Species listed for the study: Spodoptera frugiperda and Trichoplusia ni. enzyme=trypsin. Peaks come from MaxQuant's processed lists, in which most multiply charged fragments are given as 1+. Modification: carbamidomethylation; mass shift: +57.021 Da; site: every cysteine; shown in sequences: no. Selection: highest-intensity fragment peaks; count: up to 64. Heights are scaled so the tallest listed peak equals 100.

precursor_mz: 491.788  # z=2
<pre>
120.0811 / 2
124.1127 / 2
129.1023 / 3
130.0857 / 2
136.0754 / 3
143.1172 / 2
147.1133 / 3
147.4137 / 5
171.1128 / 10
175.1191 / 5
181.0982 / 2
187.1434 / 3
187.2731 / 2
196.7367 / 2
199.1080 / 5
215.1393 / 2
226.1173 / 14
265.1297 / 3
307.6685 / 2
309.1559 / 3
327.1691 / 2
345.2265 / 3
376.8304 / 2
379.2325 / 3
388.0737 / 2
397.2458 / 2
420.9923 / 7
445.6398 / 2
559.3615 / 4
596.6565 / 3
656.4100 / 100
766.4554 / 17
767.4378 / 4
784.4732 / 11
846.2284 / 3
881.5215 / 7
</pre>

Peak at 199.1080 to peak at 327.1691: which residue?
The peaks are 128.0611 apart, matching glutamine (Q) with residue mass 128.0586.

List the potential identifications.
TPQPTLAVR
ID confidence: very high, 99%

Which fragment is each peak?
y1 at 175.12, y3 at 345.23, y5 at 559.36, y6 at 656.41, y7 at 784.47, y8 at 881.52, b2 at 199.11, b3 at 327.17, y7-H2O at 766.46, y7-NH3 at 767.44, b2-H2O at 181.10, b3-H2O at 309.16, a2 at 171.11, int(TL-CO) at 187.14, int(TL) at 215.14, int(PQ) at 226.12

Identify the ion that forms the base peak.
Ion y6 is the peak at m/z 656.4100: the last 6 residues (PTLAVR), charge 1+.

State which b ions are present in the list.
b2 and b3.

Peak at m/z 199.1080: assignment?
m/z 199.1080 is identified as b2, representing the first 2 residues (TP), charge 1+.